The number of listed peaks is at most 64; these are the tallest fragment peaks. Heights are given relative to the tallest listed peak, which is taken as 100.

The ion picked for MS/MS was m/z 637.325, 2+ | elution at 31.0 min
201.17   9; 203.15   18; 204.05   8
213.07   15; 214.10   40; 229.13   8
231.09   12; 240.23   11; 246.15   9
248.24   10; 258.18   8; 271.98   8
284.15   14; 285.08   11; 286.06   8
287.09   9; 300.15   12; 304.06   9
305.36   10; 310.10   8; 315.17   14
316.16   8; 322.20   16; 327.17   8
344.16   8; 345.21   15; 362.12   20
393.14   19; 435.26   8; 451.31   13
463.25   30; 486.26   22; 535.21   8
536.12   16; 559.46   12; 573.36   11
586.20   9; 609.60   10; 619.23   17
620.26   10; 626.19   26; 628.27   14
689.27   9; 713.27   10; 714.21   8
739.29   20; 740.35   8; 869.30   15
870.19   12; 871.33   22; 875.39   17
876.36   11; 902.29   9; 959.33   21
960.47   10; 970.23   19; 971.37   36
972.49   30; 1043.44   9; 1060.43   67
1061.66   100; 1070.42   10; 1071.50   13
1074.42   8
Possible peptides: {"NVTGYLYTNTK": "99%"}
Formula: C57H88N14O19
Monoisotopic mass: 1272.6350 Da
Bonds covered: 8 of 10
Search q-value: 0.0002
Protein match: tRNA nuclease WapA (wapA, Q07833)
Organism: Bacillus subtilis
Observed mass: 1272.635 Da
Identified fragments:
- b2, 214.10
- y2-NH3, 231.09
- y2, 248.24
- a3, 287.09
- b3, 315.17
- y3, 362.12
- y4, 463.25
- b5, 535.21
- y5, 626.19
- p-H2O++, 628.27
- y6, 739.29
- y6 M+1, 740.35
- y7, 902.29
- y8, 959.33
- y8 M+1, 960.47
- y9-NH3, 1043.44
- y9, 1060.43

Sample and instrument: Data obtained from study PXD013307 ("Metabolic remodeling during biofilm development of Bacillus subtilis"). The sample derives from Bacillus subtilis subsp. subtilis NCIB 3610 = ATCC 6051 = DSM 10. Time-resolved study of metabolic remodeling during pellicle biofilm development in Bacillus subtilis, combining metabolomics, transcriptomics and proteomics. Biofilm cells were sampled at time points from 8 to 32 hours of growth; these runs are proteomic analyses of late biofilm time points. Protease: trypsin. The technique used to fragment the peptides was HCD. Low-resolution MS/MS; allow 0.5 m/z on fragment masses.